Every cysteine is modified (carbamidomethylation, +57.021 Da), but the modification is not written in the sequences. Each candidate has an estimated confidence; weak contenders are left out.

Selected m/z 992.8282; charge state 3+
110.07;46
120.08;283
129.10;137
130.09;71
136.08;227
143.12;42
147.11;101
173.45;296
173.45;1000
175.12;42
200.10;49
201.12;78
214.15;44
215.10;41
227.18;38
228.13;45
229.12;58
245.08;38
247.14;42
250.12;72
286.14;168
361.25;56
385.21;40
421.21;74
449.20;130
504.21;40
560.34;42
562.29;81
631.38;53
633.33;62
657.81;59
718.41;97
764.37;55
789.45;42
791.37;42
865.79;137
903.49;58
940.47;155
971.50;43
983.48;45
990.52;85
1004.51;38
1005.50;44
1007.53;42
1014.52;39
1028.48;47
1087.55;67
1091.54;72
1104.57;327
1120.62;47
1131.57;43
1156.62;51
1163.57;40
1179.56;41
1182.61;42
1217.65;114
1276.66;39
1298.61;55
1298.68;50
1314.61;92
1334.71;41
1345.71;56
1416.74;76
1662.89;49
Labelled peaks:
147.11 → y1 +K
361.25 → y3 +TI
560.34 → y5 +AQ
631.38 → y6 +A
718.41 → y7 +S
789.45 → y8 +A
903.49 → y9 +N
990.52 → y10 +S
1104.57 → y11 +N
1217.65 → y12 +I
1345.71 → y13 +Q
1416.74 → y14 +A
1662.89 → y16 +FV
229.12 → b2 +DL
286.14 → b3 +G
449.20 → b4 +Y
562.29 → b5 +I
633.33 → b6 +A
1314.61 → b12
129.10 → y1-H2O
130.09 → y1-NH3
1087.55 → y11-NH3
201.12 → a2
421.21 → a4
971.50 → precursor-CH4SO³⁺
200.10 → int AQ
228.13 → int IN
247.14 → int VF
120.08 → imm F
136.08 → imm Y
Matches:
* DLGYIAM[+15.9949]TYGNVFVAQINSNASAAQTIK 99%
Mods: oxidation on M7; Error: -2.4 ppm; Intensity explained: 49%; Bonds covered: 18 of 27; Species: Sulfurospirillum multivorans

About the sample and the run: The study's record names Sulfurospirillum multivorans and Sulfurospirillum cavolei NBRC 109482. Conditions of this sample: material: cells; extract: crude extract, short SDS gel cleanup. The digesting enzyme was trypsin. Instrument used: Orbitrap Fusion. Fragmentation used: HCD.